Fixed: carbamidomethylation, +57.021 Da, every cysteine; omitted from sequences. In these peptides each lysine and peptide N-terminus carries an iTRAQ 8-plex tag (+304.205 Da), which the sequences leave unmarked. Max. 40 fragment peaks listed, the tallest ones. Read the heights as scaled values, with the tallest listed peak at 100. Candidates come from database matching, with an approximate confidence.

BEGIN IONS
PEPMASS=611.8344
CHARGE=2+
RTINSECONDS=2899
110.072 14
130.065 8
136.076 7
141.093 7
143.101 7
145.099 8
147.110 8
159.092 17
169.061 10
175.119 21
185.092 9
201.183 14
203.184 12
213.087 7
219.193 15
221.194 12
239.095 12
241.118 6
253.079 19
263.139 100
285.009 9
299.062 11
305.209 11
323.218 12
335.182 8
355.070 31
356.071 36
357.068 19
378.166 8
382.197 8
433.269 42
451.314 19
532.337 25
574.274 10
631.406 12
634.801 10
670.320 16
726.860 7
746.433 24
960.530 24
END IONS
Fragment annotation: 263.139: y2, 378.166: y3, 433.269: b1, 532.337: b2, 631.406: b3, 746.433: b4, 960.530: b6
Candidate: QVVDVDPF (99%)
PTMs: only the fixed ones; Bonds covered: 6 of 7; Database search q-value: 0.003; Source protein: Uncharacterized protein (C7M84_019121, A0A3R7NP48); Location: 963-970; Precursor neutral mass: 1221.654 Da; Specificity: one end was not made by the enzyme

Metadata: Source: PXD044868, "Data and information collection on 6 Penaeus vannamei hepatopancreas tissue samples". This sample is of Penaeus vannamei origin. Sample conditions: material: hepatopancreas; treatment: white spot syndrome virus infection; time: 12 h post infection. Peptides were generated by digestion with trypsin. The spectra were recorded on Q Exactive HF.